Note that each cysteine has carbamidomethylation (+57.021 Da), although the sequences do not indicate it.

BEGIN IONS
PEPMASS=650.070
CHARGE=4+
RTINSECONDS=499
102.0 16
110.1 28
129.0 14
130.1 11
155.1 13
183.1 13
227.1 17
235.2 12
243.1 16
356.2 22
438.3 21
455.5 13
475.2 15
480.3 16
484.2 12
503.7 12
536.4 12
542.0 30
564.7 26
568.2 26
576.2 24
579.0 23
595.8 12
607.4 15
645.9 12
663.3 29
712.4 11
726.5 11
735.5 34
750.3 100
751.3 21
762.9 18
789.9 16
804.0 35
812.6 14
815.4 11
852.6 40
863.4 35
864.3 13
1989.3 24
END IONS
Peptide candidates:
1. (-17.03)-QAEPEEKVPHLIDHQISSGENTR | 90%
Calculated monoisotopic mass: 2596.2518 Da; Explained intensity: 58%; Bond coverage: 7 of 22; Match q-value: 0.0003; Measured neutral mass: 2596.251 Da; Order not shown by the fragments: Q1-A2, P4-V8, P9-Q15, G19-R23
Annotated peaks: 576.2 y5, 663.3 y6, 750.3 y7, 863.4 y8, 852.6 y15^2+, 762.9 y20^3+, 183.1 b2, 579.0 b15^3+, 595.8 y16-H2O^3+, 155.1 a2, 536.4 y14^3+ or b14^3+, 564.7 b10^2+ or y10^2+, 726.5 b13-H2O^2+ or y13-H2O^2+, 735.5 y13^2+ or b13^2+, 804.0 y14^2+ or b14^2+, 110.1 immonium H, 751.3 y7 isotope, 864.3 y8 isotope

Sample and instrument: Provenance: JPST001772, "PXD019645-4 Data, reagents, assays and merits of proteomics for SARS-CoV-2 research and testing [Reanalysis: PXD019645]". The proteins underwent trypsin digestion. Measured on Orbitrap Fusion Lumos. The fragment scans are low resolution (about ±0.5 m/z).